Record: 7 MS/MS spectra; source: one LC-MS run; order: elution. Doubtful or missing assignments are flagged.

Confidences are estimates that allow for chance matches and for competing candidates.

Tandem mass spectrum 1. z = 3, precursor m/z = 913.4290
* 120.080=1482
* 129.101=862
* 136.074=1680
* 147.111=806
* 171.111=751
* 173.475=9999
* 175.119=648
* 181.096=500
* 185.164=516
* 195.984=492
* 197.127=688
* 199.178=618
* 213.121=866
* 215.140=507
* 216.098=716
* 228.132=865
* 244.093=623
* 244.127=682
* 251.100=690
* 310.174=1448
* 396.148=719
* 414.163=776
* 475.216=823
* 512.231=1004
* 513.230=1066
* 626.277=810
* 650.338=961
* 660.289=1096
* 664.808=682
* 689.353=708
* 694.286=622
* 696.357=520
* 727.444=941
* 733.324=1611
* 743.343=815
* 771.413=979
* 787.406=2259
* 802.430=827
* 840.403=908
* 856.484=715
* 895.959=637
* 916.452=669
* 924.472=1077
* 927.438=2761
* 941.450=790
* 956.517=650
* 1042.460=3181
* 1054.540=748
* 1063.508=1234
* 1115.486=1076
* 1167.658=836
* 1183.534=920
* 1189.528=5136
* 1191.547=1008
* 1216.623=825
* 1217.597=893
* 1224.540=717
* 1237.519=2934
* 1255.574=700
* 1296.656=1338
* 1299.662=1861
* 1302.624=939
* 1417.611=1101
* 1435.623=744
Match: DKANYSLNTDDPTIFDSTLNSDYK via the M+1 peak
Conf.: highly likely
Modified residues: none; Matched intensity: 36%; Backbone bonds with an ion: 11 of 23
Identified fragments:
* 120.080=1482 (F immonium)
* 129.101=862 (y1-H2O)
* 136.074=1680 (Y immonium)
* 147.111=806 (y1)
* 171.111=751 (unknown)
* 173.475=9999 (unknown)
* 175.119=648 (unknown)
* 181.096=500 (unknown)
* 185.164=516 (unknown)
* 195.984=492 (unknown)
* 197.127=688 (unknown)
* 199.178=618 (unknown)
* 213.121=866 (unknown)
* 215.140=507 (unknown)
* 216.098=716 (unknown)
* 228.132=865 (unknown)
* 244.093=623 (unknown)
* 244.127=682 (b2)
* 251.100=690 (unknown)
* 310.174=1448 (y2)
* 396.148=719 (unknown)
* 414.163=776 (unknown)
* 475.216=823 (unknown)
* 512.231=1004 (y4)
* 513.230=1066 (y4 M+1)
* 626.277=810 (y5)
* 650.338=961 (unknown)
* 660.289=1096 (unknown)
* 664.808=682 (unknown)
* 689.353=708 (unknown)
* 694.286=622 (unknown)
* 696.357=520 (unknown)
* 727.444=941 (unknown)
* 733.324=1611 (unknown)
* 743.343=815 (unknown)
* 771.413=979 (unknown)
* 787.406=2259 (unknown)
* 802.430=827 (unknown)
* 840.403=908 (y7)
* 856.484=715 (unknown)
* 895.959=637 (unknown)
* 916.452=669 (unknown)
* 924.472=1077 (unknown)
* 927.438=2761 (y8)
* 941.450=790 (unknown)
* 956.517=650 (unknown)
* 1042.460=3181 (y9)
* 1054.540=748 (unknown)
* 1063.508=1234 (unknown)
* 1115.486=1076 (unknown)
* 1167.658=836 (unknown)
* 1183.534=920 (unknown)
* 1189.528=5136 (y10)
* 1191.547=1008 (unknown)
* 1216.623=825 (unknown)
* 1217.597=893 (unknown)
* 1224.540=717 (unknown)
* 1237.519=2934 (b11)
* 1255.574=700 (unknown)
* 1296.656=1338 (unknown)
* 1299.662=1861 (unknown)
* 1302.624=939 (y11)
* 1417.611=1101 (b13-H2O)
* 1435.623=744 (b13)

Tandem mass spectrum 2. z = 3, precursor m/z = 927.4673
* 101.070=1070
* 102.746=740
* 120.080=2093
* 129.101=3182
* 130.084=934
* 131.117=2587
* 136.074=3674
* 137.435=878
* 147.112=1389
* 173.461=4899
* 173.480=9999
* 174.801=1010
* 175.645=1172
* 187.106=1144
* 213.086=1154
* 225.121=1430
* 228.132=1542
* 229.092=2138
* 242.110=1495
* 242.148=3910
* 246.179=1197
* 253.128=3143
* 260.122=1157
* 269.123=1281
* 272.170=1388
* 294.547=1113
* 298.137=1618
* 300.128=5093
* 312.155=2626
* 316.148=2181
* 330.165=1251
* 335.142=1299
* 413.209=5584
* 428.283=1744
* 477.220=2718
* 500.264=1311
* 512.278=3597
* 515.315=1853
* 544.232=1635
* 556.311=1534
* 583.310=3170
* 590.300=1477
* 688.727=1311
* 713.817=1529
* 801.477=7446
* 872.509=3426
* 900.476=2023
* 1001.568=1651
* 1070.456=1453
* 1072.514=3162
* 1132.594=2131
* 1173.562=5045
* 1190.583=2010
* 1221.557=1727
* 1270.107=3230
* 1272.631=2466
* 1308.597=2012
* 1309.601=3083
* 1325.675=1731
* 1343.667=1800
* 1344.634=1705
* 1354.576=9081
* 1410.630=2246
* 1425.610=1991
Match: LQGTWNELADKYNNMEAPPVYVVK via the M+1 peak
Conf.: highly likely
Modified residues: none; Matched intensity: 24%; Backbone bonds with an ion: 8 of 23
Identified fragments:
* 101.070=1070 (Q immonium)
* 102.746=740 (unknown)
* 120.080=2093 (unknown)
* 129.101=3182 (y1-H2O)
* 130.084=934 (y1-NH3)
* 131.117=2587 (unknown)
* 136.074=3674 (Y immonium)
* 137.435=878 (unknown)
* 147.112=1389 (y1)
* 173.461=4899 (unknown)
* 173.480=9999 (unknown)
* 174.801=1010 (unknown)
* 175.645=1172 (unknown)
* 187.106=1144 (unknown)
* 213.086=1154 (unknown)
* 225.121=1430 (b2-NH3)
* 228.132=1542 (unknown)
* 229.092=2138 (unknown)
* 242.110=1495 (unknown)
* 242.148=3910 (b2)
* 246.179=1197 (y2)
* 253.128=3143 (unknown)
* 260.122=1157 (unknown)
* 269.123=1281 (unknown)
* 272.170=1388 (unknown)
* 294.547=1113 (unknown)
* 298.137=1618 (unknown)
* 300.128=5093 (unknown)
* 312.155=2626 (unknown)
* 316.148=2181 (unknown)
* 330.165=1251 (unknown)
* 335.142=1299 (unknown)
* 413.209=5584 (unknown)
* 428.283=1744 (unknown)
* 477.220=2718 (unknown)
* 500.264=1311 (unknown)
* 512.278=3597 (unknown)
* 515.315=1853 (unknown)
* 544.232=1635 (unknown)
* 556.311=1534 (unknown)
* 583.310=3170 (unknown)
* 590.300=1477 (unknown)
* 688.727=1311 (unknown)
* 713.817=1529 (unknown)
* 801.477=7446 (y7)
* 872.509=3426 (y8)
* 900.476=2023 (unknown)
* 1001.568=1651 (y9)
* 1070.456=1453 (unknown)
* 1072.514=3162 (unknown)
* 1132.594=2131 (y10)
* 1173.562=5045 (unknown)
* 1190.583=2010 (y20(2+))
* 1221.557=1727 (unknown)
* 1270.107=3230 (unknown)
* 1272.631=2466 (unknown)
* 1308.597=2012 (b23-NH3(2+))
* 1309.601=3083 (unknown)
* 1325.675=1731 (unknown)
* 1343.667=1800 (y12-NH3)
* 1344.634=1705 (unknown)
* 1354.576=9081 (unknown)
* 1410.630=2246 (unknown)
* 1425.610=1991 (unknown)

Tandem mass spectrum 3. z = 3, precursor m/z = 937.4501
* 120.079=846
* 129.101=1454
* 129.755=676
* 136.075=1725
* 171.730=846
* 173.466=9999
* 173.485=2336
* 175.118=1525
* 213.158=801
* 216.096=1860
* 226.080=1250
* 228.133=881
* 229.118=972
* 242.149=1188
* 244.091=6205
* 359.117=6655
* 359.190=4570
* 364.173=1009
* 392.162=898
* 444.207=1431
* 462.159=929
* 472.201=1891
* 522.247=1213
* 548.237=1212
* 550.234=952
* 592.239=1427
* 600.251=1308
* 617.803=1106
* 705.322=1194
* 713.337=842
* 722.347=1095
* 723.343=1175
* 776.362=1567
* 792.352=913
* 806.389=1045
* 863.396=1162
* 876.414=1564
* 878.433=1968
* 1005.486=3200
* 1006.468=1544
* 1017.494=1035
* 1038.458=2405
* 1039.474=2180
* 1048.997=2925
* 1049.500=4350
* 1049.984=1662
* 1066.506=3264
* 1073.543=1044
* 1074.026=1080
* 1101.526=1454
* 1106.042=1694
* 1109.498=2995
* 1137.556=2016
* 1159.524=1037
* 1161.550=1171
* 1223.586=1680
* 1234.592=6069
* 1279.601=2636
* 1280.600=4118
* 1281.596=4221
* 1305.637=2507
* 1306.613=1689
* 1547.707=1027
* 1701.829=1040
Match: NEDIQLSPFM(+15.99)AEIAPAPGKDFYPDK via the M+1 peak
Conf.: more likely than not
Runners-up: NEDIQLSP(+15.99)FMAEIAPAPGKDFYPDK via the M+1 peak [less likely]
The site of the modification is ambiguous.
Identified fragments for the first candidate:
* 120.079=846 (F immonium)
* 129.101=1454 (y1-H2O)
* 129.755=676 (unknown)
* 136.075=1725 (Y immonium)
* 171.730=846 (unknown)
* 173.466=9999 (unknown)
* 173.485=2336 (unknown)
* 175.118=1525 (unknown)
* 213.158=801 (unknown)
* 216.096=1860 (a2)
* 226.080=1250 (b2-H2O)
* 228.133=881 (unknown)
* 229.118=972 (internal DI)
* 242.149=1188 (internal IQ)
* 244.091=6205 (b2)
* 359.117=6655 (b3)
* 359.190=4570 (y3)
* 364.173=1009 (unknown)
* 392.162=898 (internal PFM(+15.99))
* 444.207=1431 (a4)
* 462.159=929 (unknown)
* 472.201=1891 (b4)
* 522.247=1213 (y4)
* 548.237=1212 (unknown)
* 550.234=952 (unknown)
* 592.239=1427 (internal PFM(+15.99)AE)
* 600.251=1308 (b5)
* 617.803=1106 (y11(2+))
* 705.322=1194 (internal PFM(+15.99)AEI)
* 713.337=842 (b6)
* 722.347=1095 (unknown)
* 723.343=1175 (unknown)
* 776.362=1567 (unknown)
* 792.352=913 (unknown)
* 806.389=1045 (unknown)
* 863.396=1162 (unknown)
* 876.414=1564 (unknown)
* 878.433=1968 (unknown)
* 1005.486=3200 (y18(2+))
* 1006.468=1544 (unknown)
* 1017.494=1035 (unknown)
* 1038.458=2405 (unknown)
* 1039.474=2180 (unknown)
* 1048.997=2925 (y19(2+))
* 1049.500=4350 (y9-NH3)
* 1049.984=1662 (unknown)
* 1066.506=3264 (y9)
* 1073.543=1044 (unknown)
* 1074.026=1080 (unknown)
* 1101.526=1454 (unknown)
* 1106.042=1694 (unknown)
* 1109.498=2995 (unknown)
* 1137.556=2016 (y10)
* 1159.524=1037 (unknown)
* 1161.550=1171 (unknown)
* 1223.586=1680 (unknown)
* 1234.592=6069 (y11)
* 1279.601=2636 (unknown)
* 1280.600=4118 (unknown)
* 1281.596=4221 (unknown)
* 1305.637=2507 (y12)
* 1306.613=1689 (unknown)
* 1547.707=1027 (unknown)
* 1701.829=1040 (y16-CH4SO)

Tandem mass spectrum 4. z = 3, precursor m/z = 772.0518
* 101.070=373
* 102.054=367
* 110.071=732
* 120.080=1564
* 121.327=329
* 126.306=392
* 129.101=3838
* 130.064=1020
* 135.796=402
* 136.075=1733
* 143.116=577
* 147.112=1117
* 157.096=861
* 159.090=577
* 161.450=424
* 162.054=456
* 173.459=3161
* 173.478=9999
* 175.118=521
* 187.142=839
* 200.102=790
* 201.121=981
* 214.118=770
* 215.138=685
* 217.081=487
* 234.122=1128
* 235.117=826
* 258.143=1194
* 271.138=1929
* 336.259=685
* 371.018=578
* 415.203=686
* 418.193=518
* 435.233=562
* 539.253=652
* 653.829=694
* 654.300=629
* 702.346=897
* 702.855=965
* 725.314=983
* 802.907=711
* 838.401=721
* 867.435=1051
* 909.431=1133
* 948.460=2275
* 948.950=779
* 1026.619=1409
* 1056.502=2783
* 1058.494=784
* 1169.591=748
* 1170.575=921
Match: GVNFYEISPHIFALADNSYR via the M+1 peak
Conf.: almost certain
Modified residues: none; Matched intensity: 40%; Backbone bonds with an ion: 12 of 19; From protein: Unconventional myosin-Ic (H4Q32_002797, A0ABQ8MP12)
Identified fragments:
* 101.070=373 (unknown)
* 102.054=367 (E immonium)
* 110.071=732 (H immonium)
* 120.080=1564 (F immonium)
* 121.327=329 (unknown)
* 126.306=392 (unknown)
* 129.101=3838 (a2)
* 130.064=1020 (unknown)
* 135.796=402 (unknown)
* 136.075=1733 (Y immonium)
* 143.116=577 (unknown)
* 147.112=1117 (unknown)
* 157.096=861 (b2)
* 159.090=577 (unknown)
* 161.450=424 (unknown)
* 162.054=456 (unknown)
* 173.459=3161 (unknown)
* 173.478=9999 (unknown)
* 175.118=521 (y1)
* 187.142=839 (unknown)
* 200.102=790 (unknown)
* 201.121=981 (unknown)
* 214.118=770 (unknown)
* 215.138=685 (unknown)
* 217.081=487 (unknown)
* 234.122=1128 (unknown)
* 235.117=826 (unknown)
* 258.143=1194 (unknown)
* 271.138=1929 (b3)
* 336.259=685 (unknown)
* 371.018=578 (unknown)
* 415.203=686 (unknown)
* 418.193=518 (unknown)
* 435.233=562 (internal ISPH)
* 539.253=652 (y4)
* 653.829=694 (y11(2+))
* 654.300=629 (unknown)
* 702.346=897 (y12(2+))
* 702.855=965 (b12(2+))
* 725.314=983 (y6)
* 802.907=711 (unknown)
* 838.401=721 (y7)
* 867.435=1051 (unknown)
* 909.431=1133 (y8)
* 948.460=2275 (y16(2+))
* 948.950=779 (unknown)
* 1026.619=1409 (unknown)
* 1056.502=2783 (y9)
* 1058.494=784 (unknown)
* 1169.591=748 (y10)
* 1170.575=921 (unknown)

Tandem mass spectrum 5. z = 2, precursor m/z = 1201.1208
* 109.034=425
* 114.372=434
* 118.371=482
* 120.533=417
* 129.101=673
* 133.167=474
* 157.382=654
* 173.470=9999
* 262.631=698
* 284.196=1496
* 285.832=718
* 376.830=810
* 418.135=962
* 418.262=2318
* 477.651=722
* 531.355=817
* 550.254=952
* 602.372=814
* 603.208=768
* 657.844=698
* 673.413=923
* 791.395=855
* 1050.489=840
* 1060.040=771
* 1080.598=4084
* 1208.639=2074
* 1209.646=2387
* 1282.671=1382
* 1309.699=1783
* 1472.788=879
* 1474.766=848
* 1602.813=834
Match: IGIIGGC(+57.02)QEYTGAPYFAAISALK via the M+1 peak
Conf.: highly likely
Modified residues: carbamidomethylation on C7; Matched intensity: 47%; Backbone bonds with an ion: 9 of 22; From protein: ATP-dependent (S)-NAD(P)H-hydrate dehydratase (ROHU_029128, A0A498LY36)
Identified fragments:
* 109.034=425 (unknown)
* 114.372=434 (unknown)
* 118.371=482 (unknown)
* 120.533=417 (unknown)
* 129.101=673 (y1-H2O)
* 133.167=474 (unknown)
* 157.382=654 (unknown)
* 173.470=9999 (unknown)
* 262.631=698 (unknown)
* 284.196=1496 (b3)
* 285.832=718 (unknown)
* 376.830=810 (unknown)
* 418.135=962 (internal C(+57.02)QE)
* 418.262=2318 (y4)
* 477.651=722 (unknown)
* 531.355=817 (y5)
* 550.254=952 (unknown)
* 602.372=814 (y6)
* 603.208=768 (unknown)
* 657.844=698 (unknown)
* 673.413=923 (y7)
* 791.395=855 (unknown)
* 1050.489=840 (y20-NH3(2+))
* 1060.040=771 (unknown)
* 1080.598=4084 (y10)
* 1208.639=2074 (y12)
* 1209.646=2387 (y12 M+1)
* 1282.671=1382 (unknown)
* 1309.699=1783 (y13)
* 1472.788=879 (y14)
* 1474.766=848 (unknown)
* 1602.813=834 (unknown)

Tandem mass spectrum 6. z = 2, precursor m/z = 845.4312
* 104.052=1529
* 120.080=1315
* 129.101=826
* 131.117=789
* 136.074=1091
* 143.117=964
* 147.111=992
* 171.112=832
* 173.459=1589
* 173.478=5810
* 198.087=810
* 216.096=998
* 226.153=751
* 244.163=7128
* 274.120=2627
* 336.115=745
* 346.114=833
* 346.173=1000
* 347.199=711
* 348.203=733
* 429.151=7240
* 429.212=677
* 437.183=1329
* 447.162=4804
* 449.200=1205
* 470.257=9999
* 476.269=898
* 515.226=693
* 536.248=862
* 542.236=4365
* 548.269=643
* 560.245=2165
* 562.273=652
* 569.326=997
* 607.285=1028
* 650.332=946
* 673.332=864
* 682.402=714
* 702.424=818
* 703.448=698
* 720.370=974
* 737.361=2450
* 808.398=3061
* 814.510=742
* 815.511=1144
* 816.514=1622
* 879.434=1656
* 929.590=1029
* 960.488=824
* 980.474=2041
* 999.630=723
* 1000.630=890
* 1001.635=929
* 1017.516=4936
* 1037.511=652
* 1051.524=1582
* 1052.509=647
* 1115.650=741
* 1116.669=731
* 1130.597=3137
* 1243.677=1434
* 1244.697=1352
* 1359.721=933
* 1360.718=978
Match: (+43.01)-GMNTLIGYDLVPEPK
Conf.: highly likely
Modified residues: carbamylation on the N-terminus; Matched intensity: 55%; Backbone bonds with an ion: 10 of 14
Identified fragments:
* 104.052=1529 (M immonium)
* 120.080=1315 (unknown)
* 129.101=826 (y1-H2O)
* 131.117=789 (unknown)
* 136.074=1091 (Y immonium)
* 143.117=964 (internal IG-CO)
* 147.111=992 (y1)
* 171.112=832 (internal IG)
* 173.459=1589 (unknown)
* 173.478=5810 (unknown)
* 198.087=810 (internal NT-H2O)
* 216.096=998 (internal NT)
* 226.153=751 (y2-H2O)
* 244.163=7128 (y2)
* 274.120=2627 (unknown)
* 336.115=745 (internal GYD)
* 346.114=833 (b3)
* 346.173=1000 (unknown)
* 347.199=711 (unknown)
* 348.203=733 (unknown)
* 429.151=7240 (b4-H2O)
* 429.212=677 (unknown)
* 437.183=1329 (unknown)
* 447.162=4804 (b4)
* 449.200=1205 (internal IGYD)
* 470.257=9999 (y4)
* 476.269=898 (unknown)
* 515.226=693 (unknown)
* 536.248=862 (unknown)
* 542.236=4365 (b5-H2O)
* 548.269=643 (unknown)
* 560.245=2165 (b5)
* 562.273=652 (unknown)
* 569.326=997 (y5)
* 607.285=1028 (unknown)
* 650.332=946 (unknown)
* 673.332=864 (b6)
* 682.402=714 (y6)
* 702.424=818 (unknown)
* 703.448=698 (unknown)
* 720.370=974 (unknown)
* 737.361=2450 (unknown)
* 808.398=3061 (unknown)
* 814.510=742 (unknown)
* 815.511=1144 (unknown)
* 816.514=1622 (unknown)
* 879.434=1656 (unknown)
* 929.590=1029 (unknown)
* 960.488=824 (y8)
* 980.474=2041 (unknown)
* 999.630=723 (unknown)
* 1000.630=890 (unknown)
* 1001.635=929 (unknown)
* 1017.516=4936 (y9)
* 1037.511=652 (unknown)
* 1051.524=1582 (unknown)
* 1052.509=647 (unknown)
* 1115.650=741 (unknown)
* 1116.669=731 (unknown)
* 1130.597=3137 (y10)
* 1243.677=1434 (y11)
* 1244.697=1352 (unknown)
* 1359.721=933 (unknown)
* 1360.718=978 (unknown)

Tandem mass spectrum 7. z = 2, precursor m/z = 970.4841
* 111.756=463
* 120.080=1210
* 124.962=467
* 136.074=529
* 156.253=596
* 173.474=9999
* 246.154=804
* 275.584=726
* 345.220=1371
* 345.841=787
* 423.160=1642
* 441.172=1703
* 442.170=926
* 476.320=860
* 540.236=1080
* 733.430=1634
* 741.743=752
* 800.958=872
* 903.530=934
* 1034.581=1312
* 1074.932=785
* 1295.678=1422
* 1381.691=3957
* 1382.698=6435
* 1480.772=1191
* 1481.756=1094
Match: ENNTVSDFEAVFQLVAR via the M+1 peak
Conf.: highly likely
Modified residues: none; Matched intensity: 47%; Backbone bonds with an ion: 6 of 16; From protein: Nicotinamide N-methyltransferase (H4Q32_015650, A0ABQ8LG22)
Identified fragments:
* 111.756=463 (unknown)
* 120.080=1210 (F immonium)
* 124.962=467 (unknown)
* 136.074=529 (unknown)
* 156.253=596 (unknown)
* 173.474=9999 (unknown)
* 246.154=804 (y2)
* 275.584=726 (unknown)
* 345.220=1371 (y3)
* 345.841=787 (unknown)
* 423.160=1642 (unknown)
* 441.172=1703 (b4-H2O)
* 442.170=926 (unknown)
* 476.320=860 (unknown)
* 540.236=1080 (b5-H2O)
* 733.430=1634 (y6)
* 741.743=752 (unknown)
* 800.958=872 (unknown)
* 903.530=934 (y8)
* 1034.581=1312 (unknown)
* 1074.932=785 (unknown)
* 1295.678=1422 (unknown)
* 1381.691=3957 (y12)
* 1382.698=6435 (y12 M+1)
* 1480.772=1191 (y13)
* 1481.756=1094 (unknown)

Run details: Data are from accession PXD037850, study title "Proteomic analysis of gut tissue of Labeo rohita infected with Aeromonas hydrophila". Species of origin: Labeo rohita. Peptides were generated by digestion with trypsin. Spectra from Orbitrap Fusion, fragmentation method HCD.